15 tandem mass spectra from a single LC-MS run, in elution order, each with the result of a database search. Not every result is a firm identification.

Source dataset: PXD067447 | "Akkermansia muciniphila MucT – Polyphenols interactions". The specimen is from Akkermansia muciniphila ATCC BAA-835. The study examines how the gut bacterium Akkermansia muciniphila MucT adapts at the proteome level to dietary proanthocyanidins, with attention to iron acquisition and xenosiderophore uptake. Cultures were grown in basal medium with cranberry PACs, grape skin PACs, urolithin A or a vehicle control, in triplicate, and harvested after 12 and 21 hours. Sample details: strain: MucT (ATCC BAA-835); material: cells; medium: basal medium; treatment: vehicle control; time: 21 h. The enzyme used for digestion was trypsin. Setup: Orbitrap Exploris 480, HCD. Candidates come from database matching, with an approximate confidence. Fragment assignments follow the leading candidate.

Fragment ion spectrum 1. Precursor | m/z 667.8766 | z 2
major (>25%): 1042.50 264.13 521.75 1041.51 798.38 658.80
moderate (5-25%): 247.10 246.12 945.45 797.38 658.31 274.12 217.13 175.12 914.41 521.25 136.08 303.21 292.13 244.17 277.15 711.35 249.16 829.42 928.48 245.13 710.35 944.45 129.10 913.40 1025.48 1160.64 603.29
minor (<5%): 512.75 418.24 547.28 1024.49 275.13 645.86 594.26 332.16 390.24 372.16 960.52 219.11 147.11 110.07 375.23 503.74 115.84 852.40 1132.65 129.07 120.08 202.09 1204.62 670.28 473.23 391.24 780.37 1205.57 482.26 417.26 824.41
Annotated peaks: 175.12: y1, 375.23: y3, 277.15: b2, 390.24: b3, 960.52: b8, 1160.64: b10, 829.42: y7-NH3, 928.48: y8-NH3, 1204.62: y10-NH3, 249.16: a2, 136.08: Y immonium
Ranking:
- IYLVGREETVR, probability 90%
PTMs: none
Precursor error: +2.4 ppm
Share of listed intensity explained: 11%
Precursor neutral mass: 1333.739 Da
Apparently also in the isolation window: QYPFSYEDRK, charge 2, m/z 666.82; its peaks: 147.11: y1, 292.13: b2, 303.21: y2, 418.24: y3, 547.28: y4, 710.35: y5, 797.38: y6, 944.45: y7, 1041.51: y8

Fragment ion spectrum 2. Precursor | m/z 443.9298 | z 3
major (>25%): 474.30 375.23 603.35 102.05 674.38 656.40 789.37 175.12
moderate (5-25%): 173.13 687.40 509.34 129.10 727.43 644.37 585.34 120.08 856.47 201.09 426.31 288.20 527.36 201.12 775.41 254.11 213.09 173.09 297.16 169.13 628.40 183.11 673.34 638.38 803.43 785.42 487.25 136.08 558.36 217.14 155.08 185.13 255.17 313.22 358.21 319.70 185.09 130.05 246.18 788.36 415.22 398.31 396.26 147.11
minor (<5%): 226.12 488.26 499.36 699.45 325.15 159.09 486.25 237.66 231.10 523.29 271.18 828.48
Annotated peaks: 175.12: y1, 288.20: y2, 375.23: y3, 474.30: y4, 237.66: y4 2+, 603.35: y5, 674.38: y6, 803.43: y7, 313.22: b3, 426.31: b4, 527.36: b5, 656.40: b6, 727.43: b7, 856.47: b8, 271.18: y2-NH3, 358.21: y3-NH3, 585.34: y5-H2O, 785.42: y7-H2O, 509.34: b5-H2O, 255.17: b5-H2O 2+, 638.38: b6-H2O, 319.70: b6-H2O 2+, 398.31: a4, 499.36: a5, 628.40: a6, 828.48: a8, 173.09: internal EA-CO, 173.13: internal SL-CO, 183.11: internal SL-H2O, 185.13: internal IA, 201.09: internal EA, 201.12: internal SL, 213.09: internal TE-H2O, 231.10: internal TE, 415.22: internal ALTE, 102.05: E immonium
Ranking:
- KIALTEAEVSLR, probability 99%
PTMs: none
Precursor error: +0.9 ppm
Share of listed intensity explained: 74%
Precursor neutral mass: 1328.768 Da

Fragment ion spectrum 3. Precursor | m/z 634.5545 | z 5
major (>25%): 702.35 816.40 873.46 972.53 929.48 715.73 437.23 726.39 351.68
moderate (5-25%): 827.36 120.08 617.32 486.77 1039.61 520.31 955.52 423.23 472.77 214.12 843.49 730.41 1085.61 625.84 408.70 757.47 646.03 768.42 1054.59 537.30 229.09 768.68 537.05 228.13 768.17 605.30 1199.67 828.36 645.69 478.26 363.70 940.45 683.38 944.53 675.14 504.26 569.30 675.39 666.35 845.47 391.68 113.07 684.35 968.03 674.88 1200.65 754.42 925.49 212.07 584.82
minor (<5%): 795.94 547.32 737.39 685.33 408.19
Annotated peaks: 795.94: y15 2+, 968.03: y19 2+, 645.69: y19 3+, 683.38: y20 3+, 715.73: y21 3+, 925.49: b9, 646.03: y19 3+ isotope
Ranking:
- VGNAMPLKNVPLGTSVHNIEIRPGSGGKVAR, probability 60%
Precursor neutral mass: 3167.736 Da
Apparently also in the isolation window: VGRIDGQFVINPTNSQR, charge 3, m/z 634.34; its peaks: 504.26: y4, 605.30: y5, 702.35: y6, 726.39: b7, 816.40: y7, 873.46: b8, 929.48: y8, 972.53: b9, 1085.61: b10

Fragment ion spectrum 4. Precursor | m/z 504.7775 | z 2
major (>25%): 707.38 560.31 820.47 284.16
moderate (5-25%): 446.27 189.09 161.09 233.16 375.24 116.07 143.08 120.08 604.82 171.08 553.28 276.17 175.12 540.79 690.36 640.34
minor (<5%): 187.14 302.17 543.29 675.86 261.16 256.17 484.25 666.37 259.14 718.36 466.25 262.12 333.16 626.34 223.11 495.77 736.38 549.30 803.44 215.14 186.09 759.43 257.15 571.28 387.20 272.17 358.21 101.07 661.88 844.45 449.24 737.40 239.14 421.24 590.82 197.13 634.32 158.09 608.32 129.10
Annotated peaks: 175.12: y1, 276.17: y2, 375.24: y3, 446.27: y4, 560.31: y5, 707.38: y6, 820.47: y7, 189.09: b2, 302.17: b3, 449.24: b4, 634.32: b6, 158.09: y1-NH3, 259.14: y2-NH3, 358.21: y3-NH3, 543.29: y5-NH3, 690.36: y6-NH3, 803.44: y7-NH3, 171.08: b2-H2O, 284.16: b3-H2O, 161.09: a2, 421.24: a4, 495.77: p-H2O 2+, 186.09: internal NA, 187.14: internal TL-CO, 197.13: internal TL-H2O, 215.14: internal TL, 233.16: internal LF-CO, 261.16: internal LF, 262.12: internal FN, 333.16: internal FNA, 120.08: F immonium
Ranking:
- STLFNAVTR, probability 99%
PTMs: none
Precursor error: +0.4 ppm
Share of listed intensity explained: 81%
Precursor neutral mass: 1007.540 Da

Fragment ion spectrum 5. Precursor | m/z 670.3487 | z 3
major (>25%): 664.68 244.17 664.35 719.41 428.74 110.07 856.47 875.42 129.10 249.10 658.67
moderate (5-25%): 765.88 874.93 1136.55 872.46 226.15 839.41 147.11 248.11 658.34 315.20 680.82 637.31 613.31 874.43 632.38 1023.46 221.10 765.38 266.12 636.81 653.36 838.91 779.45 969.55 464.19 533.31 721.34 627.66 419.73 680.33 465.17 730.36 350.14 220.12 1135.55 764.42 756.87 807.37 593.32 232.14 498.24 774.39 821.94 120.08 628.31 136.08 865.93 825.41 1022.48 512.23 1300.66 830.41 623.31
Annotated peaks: 147.11: y1, 244.17: y2, 315.20: y3, 533.31: y5, 632.38: y6, 719.41: y7, 856.47: y8, 428.74: y8 2+, 969.55: y9, 593.32: y11 2+, 1300.66: y12, 764.42: y14 2+, 821.94: y15 2+, 872.46: y16 2+, 627.66: y17 3+, 266.12: b2, 774.39: b14 2+, 129.10: y1-H2O, 226.15: y2-H2O, 419.73: y8-H2O 2+, 248.11: b2-H2O, 249.10: b2-NH3, 350.14: b3-NH3, 464.19: b4-H2O, 465.17: b4-NH3, 807.37: b7-NH3, 1022.48: b9-H2O, 1023.46: b9-NH3, 512.23: b9-NH3 2+, 1135.55: b10-H2O, 1136.55: b10-NH3, 636.81: b11-H2O 2+, 637.31: b11-NH3 2+, 680.33: b12-H2O 2+, 680.82: b12-NH3 2+, 730.36: b13-NH3 2+, 765.38: b14-H2O 2+, 765.88: b14-NH3 2+, 838.91: b15-H2O 2+, 839.41: b15-NH3 2+, 874.43: b16-H2O 2+, 874.93: b16-NH3 2+, 664.35: p-H2O 3+, 664.68: p-NH3 3+, 110.07: H immonium, 120.08: F immonium, 875.42: b16-NH3 2+ isotope
Ranking:
- QHTDKVDCLLHSVAFAPK, probability 99%
PTMs: none
Precursor error: +2.1 ppm
Share of listed intensity explained: 85%
Precursor neutral mass: 2008.024 Da

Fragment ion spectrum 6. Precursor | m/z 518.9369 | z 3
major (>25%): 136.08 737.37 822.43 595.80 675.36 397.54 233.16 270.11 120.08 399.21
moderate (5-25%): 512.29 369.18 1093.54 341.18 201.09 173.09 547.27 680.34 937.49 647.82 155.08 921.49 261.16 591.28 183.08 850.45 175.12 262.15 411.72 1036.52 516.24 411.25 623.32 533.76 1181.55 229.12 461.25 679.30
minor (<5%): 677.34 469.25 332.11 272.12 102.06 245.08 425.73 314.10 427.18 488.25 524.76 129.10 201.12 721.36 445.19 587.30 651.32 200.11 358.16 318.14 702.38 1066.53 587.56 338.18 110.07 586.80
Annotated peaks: 175.12: y1, 411.25: y3, 623.32: y5, 680.34: y6, 737.37: y7, 850.45: y8, 425.73: y8 2+, 937.49: y9, 469.25: y9 2+, 1066.53: y10, 533.76: y10 2+, 1181.55: y11, 591.28: y11 2+, 647.82: y12 2+, 721.36: y13 2+, 261.16: b2, 524.76: y10-H2O 2+, 233.16: a2, 270.11: internal GPD, 314.10: internal DES-H2O, 332.11: internal DES, 358.16: internal LDE, 445.19: internal LDES, 102.06: E immonium, 110.07: H immonium, 120.08: F immonium
Ranking:
- LFLDESLGGPDHVR, probability 99%
PTMs: none
Precursor error: +3.3 ppm
Share of listed intensity explained: 34%
Precursor neutral mass: 1553.789 Da

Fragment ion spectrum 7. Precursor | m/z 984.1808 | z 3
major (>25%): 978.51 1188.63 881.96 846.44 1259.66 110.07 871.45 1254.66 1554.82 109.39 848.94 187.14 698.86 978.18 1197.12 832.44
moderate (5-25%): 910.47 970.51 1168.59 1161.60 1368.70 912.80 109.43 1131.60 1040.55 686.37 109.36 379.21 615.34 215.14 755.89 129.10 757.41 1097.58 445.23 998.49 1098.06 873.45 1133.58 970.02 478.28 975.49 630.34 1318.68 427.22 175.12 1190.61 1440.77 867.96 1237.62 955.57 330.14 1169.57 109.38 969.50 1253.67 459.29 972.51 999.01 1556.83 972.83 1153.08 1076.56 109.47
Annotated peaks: 175.12: y1, 379.21: y3, 478.28: y4, 615.34: y5, 757.41: y7, 871.45: y8, 1131.60: y10, 1188.63: y11, 1259.66: y12, 630.34: y12 2+, 698.86: y13 2+, 755.89: y14 2+, 848.94: y16 2+, 998.49: y19 2+, 1076.56: y20 2+, 1161.60: y22 2+, 1197.12: y23 2+, 1253.67: y24 2+, 1368.70: y26 2+, 912.80: y26 3+, 215.14: b2, 445.23: b4, 686.37: b7, 955.57: b9, 1254.66: b12, 1440.77: b14, 1554.82: b15, 846.44: b16 2+, 881.96: b17 2+, 910.47: b18 2+, 1040.55: b20 2+, 1097.58: b21 2+, 1168.59: b23 2+, 1153.08: y22-NH3 2+, 427.22: b4-H2O, 873.45: b17-NH3 2+, 975.49: b19-NH3 2+, 187.14: a2, 978.18: p-H2O 3+, 978.51: p-NH3 3+, 110.07: H immonium
Ranking:
- TLTEIAGIRPSDSVNHAGFLNAAHVGFR, probability 99%
PTMs: none
Precursor error: -0.1 ppm
Share of listed intensity explained: 78%
Precursor neutral mass: 2949.521 Da

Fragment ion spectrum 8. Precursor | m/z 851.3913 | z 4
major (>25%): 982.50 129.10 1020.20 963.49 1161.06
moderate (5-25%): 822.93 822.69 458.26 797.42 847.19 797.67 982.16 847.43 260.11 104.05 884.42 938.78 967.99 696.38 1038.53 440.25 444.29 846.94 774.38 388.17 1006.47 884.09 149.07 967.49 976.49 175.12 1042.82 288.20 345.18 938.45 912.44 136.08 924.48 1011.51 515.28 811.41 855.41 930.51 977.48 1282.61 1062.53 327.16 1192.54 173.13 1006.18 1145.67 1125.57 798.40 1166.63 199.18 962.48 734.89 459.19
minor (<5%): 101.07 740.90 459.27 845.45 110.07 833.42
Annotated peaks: 1161.06: y20 2+, 774.38: y20 3+, 884.09: y24 3+, 938.45: y25 3+, 260.11: b2, 388.17: b3, 129.10: y1-H2O, 101.07: Q immonium, 104.05: M immonium, 136.08: Y immonium, 884.42: y24 3+ isotope, 938.78: y25 3+ isotope
Ranking:
- MQQAMYSGNAPADMDKFVEEAREEAKQEAK, probability 60%
Precursor neutral mass: 3401.536 Da
Apparently also in the isolation window: DTKLGPEEITRDIPNAGDEALKNLDHDGVIR, charge 4, m/z 851.19; its peaks: 175.12: y1, 288.20: y2, 345.18: b3, 444.29: y4, 458.26: b4, 515.28: b5, 696.38: y6, 811.41: y7, 1038.53: y9, 1166.63: y10

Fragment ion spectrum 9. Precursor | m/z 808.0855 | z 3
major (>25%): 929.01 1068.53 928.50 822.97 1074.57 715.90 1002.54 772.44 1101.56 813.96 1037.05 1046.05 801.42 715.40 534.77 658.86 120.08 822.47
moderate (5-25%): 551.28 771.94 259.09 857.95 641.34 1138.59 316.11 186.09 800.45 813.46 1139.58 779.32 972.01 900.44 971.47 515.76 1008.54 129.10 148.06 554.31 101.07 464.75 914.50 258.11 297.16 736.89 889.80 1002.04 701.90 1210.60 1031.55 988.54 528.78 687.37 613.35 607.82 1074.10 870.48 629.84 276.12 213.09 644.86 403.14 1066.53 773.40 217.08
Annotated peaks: 148.06: y1, 276.12: y2, 779.32: y7, 613.35: b5, 813.46: b7, 928.50: b8, 464.75: b8 2+, 528.78: b9 2+, 658.86: b11 2+, 715.40: b12 2+, 771.94: b13 2+, 822.47: b14 2+, 1002.04: b17 2+, 258.11: y2-H2O, 259.09: y2-NH3, 316.11: y3-NH3, 403.14: y4-NH3, 813.96: b14-NH3 2+, 1037.05: b18-NH3 2+, 101.07: Q immonium, 120.08: F immonium, 715.90: b12 2+ isotope, 772.44: b13 2+ isotope
Ranking:
- RRGKDISDQFLILTPDFSGQE, probability 99%
PTMs: none
Precursor error: +2.4 ppm
Share of listed intensity explained: 37%
Precursor neutral mass: 2421.235 Da
Apparently also in the isolation window: TDVLKVMNEAIAAPAQMSPNAPR, charge 3, m/z 808.75; its peaks: 217.08: b2, 554.31: y5, 641.34: y6, 900.44: y8, 971.47: y9, 1068.53: y10, 1101.56: b10, 1210.60: y12

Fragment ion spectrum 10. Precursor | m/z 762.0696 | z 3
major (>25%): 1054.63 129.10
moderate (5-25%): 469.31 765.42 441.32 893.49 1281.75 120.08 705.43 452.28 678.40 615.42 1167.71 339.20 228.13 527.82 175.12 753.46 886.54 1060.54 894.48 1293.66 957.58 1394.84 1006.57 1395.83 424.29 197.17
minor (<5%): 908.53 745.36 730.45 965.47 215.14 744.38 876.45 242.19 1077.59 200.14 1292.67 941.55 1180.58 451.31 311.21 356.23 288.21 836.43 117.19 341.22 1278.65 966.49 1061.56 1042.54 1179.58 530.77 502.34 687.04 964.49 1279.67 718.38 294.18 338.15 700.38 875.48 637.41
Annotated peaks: 175.12: y1, 288.21: y2, 678.40: y6, 765.42: y7, 893.49: y8, 1006.57: y9, 1077.59: y10, 718.38: b6, 1060.54: b10, 530.77: b10 2+, 1278.65: b12, 875.48: y8-H2O, 876.45: y8-NH3, 700.38: b6-H2O, 1042.54: b10-H2O, 215.14: a2, 120.08: F immonium
Ranking:
- ELAEKFPSSAFALQSGGYLLR, probability 90%
PTMs: none
Precursor error: -1.3 ppm
Share of listed intensity explained: 22%
Precursor neutral mass: 2283.187 Da
Apparently also in the isolation window: KLNLPAGVDITIRI, charge 2, m/z 761.97; its peaks: 242.19: b2, 356.23: b3, 469.31: b4, 502.34: y4, 615.42: y5, 637.41: b6, 730.45: y6, 886.54: y8, 908.53: b9, 957.58: y9, 1054.63: y10, 1167.71: y11, 1281.75: y12, 1394.84: y13

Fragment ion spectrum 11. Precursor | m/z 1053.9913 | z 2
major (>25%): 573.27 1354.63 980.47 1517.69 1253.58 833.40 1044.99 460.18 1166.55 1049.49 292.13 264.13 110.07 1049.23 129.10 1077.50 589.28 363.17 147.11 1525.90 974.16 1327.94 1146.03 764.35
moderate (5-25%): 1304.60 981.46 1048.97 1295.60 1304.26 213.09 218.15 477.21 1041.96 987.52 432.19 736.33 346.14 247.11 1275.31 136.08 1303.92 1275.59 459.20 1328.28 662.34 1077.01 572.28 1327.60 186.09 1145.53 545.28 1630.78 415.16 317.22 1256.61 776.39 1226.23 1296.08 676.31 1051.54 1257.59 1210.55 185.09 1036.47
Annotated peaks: 147.11: y1, 218.15: y2, 317.22: y3, 662.34: y6, 776.39: y7, 833.40: y8, 980.47: y9, 1166.55: y10, 1253.58: y11, 1354.63: y12, 1517.69: y13, 1630.78: y14, 292.13: b2, 363.17: b3, 477.21: b4, 129.10: y1-H2O, 981.46: y17-NH3 2+, 346.14: b3-NH3, 459.20: b4-H2O, 460.18: b4-NH3, 572.28: b5-H2O, 573.27: b5-NH3, 736.33: b6-NH3, 264.13: a2, 1044.99: p-H2O 2+, 186.09: internal AN, 136.08: Y immonium
Ranking:
- QYANLYTSWFGNSEEVAK, probability 99%
PTMs: none
Precursor error: -0.7 ppm
Share of listed intensity explained: 58%
Precursor neutral mass: 2105.968 Da

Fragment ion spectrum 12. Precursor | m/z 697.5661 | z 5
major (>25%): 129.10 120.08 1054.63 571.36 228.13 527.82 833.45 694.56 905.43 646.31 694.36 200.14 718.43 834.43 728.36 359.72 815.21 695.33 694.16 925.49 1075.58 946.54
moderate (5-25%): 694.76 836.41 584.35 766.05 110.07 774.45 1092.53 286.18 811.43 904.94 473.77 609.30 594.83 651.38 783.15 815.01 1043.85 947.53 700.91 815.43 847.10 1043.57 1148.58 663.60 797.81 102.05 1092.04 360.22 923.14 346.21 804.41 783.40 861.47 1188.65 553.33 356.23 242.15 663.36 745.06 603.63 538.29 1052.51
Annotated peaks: 346.21: y4, 571.36: y6, 286.18: y6 2+, 718.43: y7, 359.72: y7 2+, 833.45: y8, 946.54: y9, 473.77: y9 2+, 1075.58: y10, 538.29: y10 2+, 1188.65: y11, 594.83: y11 2+, 651.38: y12 2+, 700.91: y13 2+, 774.45: y14 2+, 745.06: y20 3+, 811.43: y22 3+, 356.23: b3, 905.43: b8, 1052.51: b9, 836.41: b15 2+, 904.94: b16 2+, 603.63: b16 3+, 646.31: b17 3+, 695.33: b18 3+, 1092.04: b19 2+, 728.36: b19 3+, 1148.58: b20 2+, 766.05: b20 3+, 129.10: y1-H2O, 694.16: p-NH3 5+, 200.14: internal AK, 228.13: internal NI, 102.05: E immonium, 110.07: H immonium, 120.08: F immonium, 694.36: p-NH3 5+ isotope, 694.56: p-NH3 5+ 2nd isotope, 694.76: p-NH3 5+ 3rd isotope
Ranking:
- KNIFDTDAFAKYAADHQFVLLELDFPKAAGK, probability 99%
PTMs: none
Precursor error: +1.9 ppm
Share of listed intensity explained: 68%
Precursor neutral mass: 3482.794 Da

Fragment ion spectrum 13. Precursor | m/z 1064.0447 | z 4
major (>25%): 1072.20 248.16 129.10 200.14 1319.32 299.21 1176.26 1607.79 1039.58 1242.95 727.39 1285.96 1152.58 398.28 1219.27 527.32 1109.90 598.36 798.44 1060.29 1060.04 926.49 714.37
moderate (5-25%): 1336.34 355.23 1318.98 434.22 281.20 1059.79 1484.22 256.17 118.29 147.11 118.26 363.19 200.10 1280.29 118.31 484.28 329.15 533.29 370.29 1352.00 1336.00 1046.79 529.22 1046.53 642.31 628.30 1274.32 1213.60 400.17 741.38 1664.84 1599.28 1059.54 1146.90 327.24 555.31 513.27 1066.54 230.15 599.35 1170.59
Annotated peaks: 147.11: y1, 248.16: y2, 363.19: y3, 434.22: y4, 533.29: y5, 714.37: y12 2+, 1607.79: y29 2+, 1072.20: y29 3+, 1109.90: y30 3+, 1152.58: y31 3+, 1176.26: y32 3+, 1219.27: y33 3+, 1242.95: y34 3+, 1285.96: y35 3+, 1318.98: y36 3+, 1352.00: y37 3+, 200.14: b2, 299.21: b3, 398.28: b4, 527.32: b5, 598.36: b6, 727.39: b7, 798.44: b8, 926.49: b9, 1039.58: b10, 1336.00: b37 3+, 129.10: y1-H2O, 230.15: y2-H2O, 1599.28: y29-NH3 2+, 281.20: b3-H2O, 1059.54: p-H2O 4+, 1059.79: p-NH3 4+, 200.10: internal AQ, 327.24: internal KVV, 329.15: internal EAQ, 1060.04: p-NH3 4+ isotope, 1060.29: p-NH3 4+ 2nd isotope, 1319.32: y36 3+ isotope, 1336.34: b37 3+ isotope
Ranking:
- AKVVEAEAQIPMAMAEAFRNGNLGVLDYARYQNVVADTK, probability 90%
PTMs: none
Precursor error: +2.1 ppm
Share of listed intensity explained: 83%
Precursor neutral mass: 4252.150 Da

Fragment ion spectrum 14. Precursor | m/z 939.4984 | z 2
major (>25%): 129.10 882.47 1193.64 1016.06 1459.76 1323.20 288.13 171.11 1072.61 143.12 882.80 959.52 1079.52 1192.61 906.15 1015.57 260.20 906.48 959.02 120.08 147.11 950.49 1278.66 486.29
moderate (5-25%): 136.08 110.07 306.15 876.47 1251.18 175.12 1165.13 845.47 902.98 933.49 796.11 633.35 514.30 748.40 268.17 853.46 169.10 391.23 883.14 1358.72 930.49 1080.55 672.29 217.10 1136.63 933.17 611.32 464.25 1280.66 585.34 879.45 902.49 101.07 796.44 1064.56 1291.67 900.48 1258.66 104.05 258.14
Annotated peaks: 175.12: y1, 514.30: y4, 585.34: y5, 748.40: y6, 879.45: y7, 950.49: y8, 1079.52: y9, 1192.61: y10, 1291.67: y11, 1459.76: y13, 306.15: b3, 217.10: b2-H2O, 288.13: b3-H2O, 930.49: p-H2O 2+, 268.17: internal PAV, 104.05: M immonium, 120.08: F immonium, 136.08: Y immonium
Ranking:
- FSALPAVIEAMYAPELR, probability 99%
PTMs: none
Precursor error: +3.5 ppm
Share of listed intensity explained: 26%
Precursor neutral mass: 1876.982 Da

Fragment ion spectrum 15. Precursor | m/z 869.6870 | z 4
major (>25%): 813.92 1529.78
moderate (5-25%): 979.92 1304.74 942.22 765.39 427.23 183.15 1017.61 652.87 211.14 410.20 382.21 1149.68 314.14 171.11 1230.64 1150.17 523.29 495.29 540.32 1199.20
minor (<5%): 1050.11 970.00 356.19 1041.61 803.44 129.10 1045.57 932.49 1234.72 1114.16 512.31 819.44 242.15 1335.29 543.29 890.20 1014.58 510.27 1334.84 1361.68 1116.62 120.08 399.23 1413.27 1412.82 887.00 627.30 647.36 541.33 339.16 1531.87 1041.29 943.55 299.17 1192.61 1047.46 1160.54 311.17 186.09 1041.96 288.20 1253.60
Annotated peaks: 1047.46: y9, 1160.54: y10, 970.00: y18 2+, 765.39: y22 3+, 1253.60: b14, 627.30: b14 2+, 120.08: F immonium
Ranking:
- GPSADLHSGVFGGAVANPIAALAEIIASFHDEEGR, probability 60%
Precursor neutral mass: 3474.719 Da